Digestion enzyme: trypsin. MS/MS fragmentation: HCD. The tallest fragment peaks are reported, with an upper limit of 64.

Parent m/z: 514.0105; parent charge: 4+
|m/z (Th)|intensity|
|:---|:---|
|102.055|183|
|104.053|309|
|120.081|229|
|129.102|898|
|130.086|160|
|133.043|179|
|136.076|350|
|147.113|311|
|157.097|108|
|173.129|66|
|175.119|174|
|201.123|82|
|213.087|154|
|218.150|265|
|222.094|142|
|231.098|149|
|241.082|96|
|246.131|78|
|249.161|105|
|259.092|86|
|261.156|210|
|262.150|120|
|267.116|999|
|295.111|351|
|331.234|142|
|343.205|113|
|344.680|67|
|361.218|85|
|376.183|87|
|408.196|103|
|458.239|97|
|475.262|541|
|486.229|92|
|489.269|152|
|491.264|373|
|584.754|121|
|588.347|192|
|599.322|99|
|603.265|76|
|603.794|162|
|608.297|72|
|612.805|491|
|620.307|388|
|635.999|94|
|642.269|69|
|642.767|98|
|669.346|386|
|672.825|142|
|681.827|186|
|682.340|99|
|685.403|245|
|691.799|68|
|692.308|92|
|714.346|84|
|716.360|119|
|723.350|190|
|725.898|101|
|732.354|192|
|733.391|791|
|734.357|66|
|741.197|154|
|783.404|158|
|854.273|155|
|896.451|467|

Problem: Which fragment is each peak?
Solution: a_1 (102.055) | Imm-F (120.081) | y_1-H2O (129.102) | y_1-NH3 (130.086) | Imm-C(cam) (133.043) | y_1 (147.113) | y_2-NH3 (201.123) | y_2 (218.150) | a_2 (231.098) | b_2-H2O (241.082) | b_2 (259.092) | y_3 (331.234) | DLLF internal (489.269) | y_4 (491.264) | b_5 (603.265) | y_10-H2O++ (603.794) | y_10++ (612.805) | y_11++ (669.346) | b_11-H2O++ (672.825) | b_11++ (681.827) | b_12-H2O++ (723.350) | y_12++ (725.898) | b_12++ (732.354) | y_13++ (783.404)

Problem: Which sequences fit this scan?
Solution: (+42.01)-SETKDLLFRDDTVC(+57.02)LAK
Certainty: 0.99

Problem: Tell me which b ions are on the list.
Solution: b2, b5, b11 and b12.

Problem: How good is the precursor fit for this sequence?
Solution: Using the theoretical m/z of 514.0122, one obtains an error of -3.3 ppm.

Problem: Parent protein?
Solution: Serotransferrin (TF, P02787), residues 643 to 659.